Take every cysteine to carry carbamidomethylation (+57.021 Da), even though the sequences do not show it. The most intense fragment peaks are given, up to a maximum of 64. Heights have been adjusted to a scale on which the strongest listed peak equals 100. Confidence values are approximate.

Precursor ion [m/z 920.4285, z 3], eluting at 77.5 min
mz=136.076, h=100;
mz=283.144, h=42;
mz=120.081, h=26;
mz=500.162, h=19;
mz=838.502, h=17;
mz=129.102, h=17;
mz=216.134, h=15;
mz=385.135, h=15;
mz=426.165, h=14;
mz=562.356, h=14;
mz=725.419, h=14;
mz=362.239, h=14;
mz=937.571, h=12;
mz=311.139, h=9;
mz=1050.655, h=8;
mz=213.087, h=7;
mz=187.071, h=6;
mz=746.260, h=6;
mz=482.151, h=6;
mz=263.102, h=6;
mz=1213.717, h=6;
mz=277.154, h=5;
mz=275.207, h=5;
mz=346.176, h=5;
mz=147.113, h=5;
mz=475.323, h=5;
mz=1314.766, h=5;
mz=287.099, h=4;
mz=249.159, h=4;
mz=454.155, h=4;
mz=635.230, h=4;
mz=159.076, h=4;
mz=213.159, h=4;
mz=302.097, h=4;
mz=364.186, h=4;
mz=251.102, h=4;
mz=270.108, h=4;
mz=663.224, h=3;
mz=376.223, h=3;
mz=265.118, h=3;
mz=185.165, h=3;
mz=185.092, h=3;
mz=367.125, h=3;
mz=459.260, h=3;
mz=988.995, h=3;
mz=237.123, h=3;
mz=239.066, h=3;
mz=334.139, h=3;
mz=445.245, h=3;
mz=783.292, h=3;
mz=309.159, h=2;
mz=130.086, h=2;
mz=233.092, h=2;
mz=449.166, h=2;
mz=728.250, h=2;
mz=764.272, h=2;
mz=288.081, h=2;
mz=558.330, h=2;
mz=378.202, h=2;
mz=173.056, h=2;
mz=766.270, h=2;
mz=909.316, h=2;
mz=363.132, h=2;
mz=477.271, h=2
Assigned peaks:
120.081: immonium F
129.102: y1-H2O
130.086: y1-NH3
136.076: immonium Y
147.113: y1
159.076: int(DA-CO)
173.056: int(DG)
185.092: int(PD-CO)
185.165: int(LV-CO)
187.071: int(DA)
213.087: int(PD)
213.159: int(LV)
216.134: int(SK)
233.092: int(YS-H2O)
237.123: int(YT-CO)
249.159: int(YL-CO)
251.102: int(YS)
263.102: int(FD)
265.118: int(YT)
270.108: int(PDG)
275.207: y2
277.154: int(YL)
283.144: a2
287.099: int(DGN)
288.081: int(DGD)
302.097: int(DAD)
311.139: b2
334.139: int(FDA)
346.176: int(LYS-H2O)
362.239: y3
364.186: int(LYS)
376.223: int(YLV)
378.202: int(TYL)
385.135: int(PDGD)
426.165: b3
449.166: int(FDAD)
475.323: y4
477.271: int(TYLV)
500.162: int(PDGDD)
562.356: y5
663.224: int(PDGDDY)
725.419: y6
766.270: b7-NH3
783.292: b7
838.502: y7
937.571: y8
988.995: y17^2+
1050.655: y9
1213.717: y10
1314.766: y11
Top candidate: YFDADGNPDGDDYTYLVLYSISKK
ID confidence: 99%
Other contenders: -
Mods: none
Bonds covered: 14 of 23
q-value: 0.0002
Organism: Treponema denticola
Neutral mass: 2758.264 Da
Order not shown by the fragments: Y1-F2, A4-N7, P8-Y13

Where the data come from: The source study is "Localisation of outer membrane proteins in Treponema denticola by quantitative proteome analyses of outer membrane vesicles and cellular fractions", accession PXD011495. The specimen is from Treponema denticola ATCC 35405. The sample: strain: ATCC 35405. Digestion of the proteins employed trypsin. The instrument in this experiment was Q Exactive.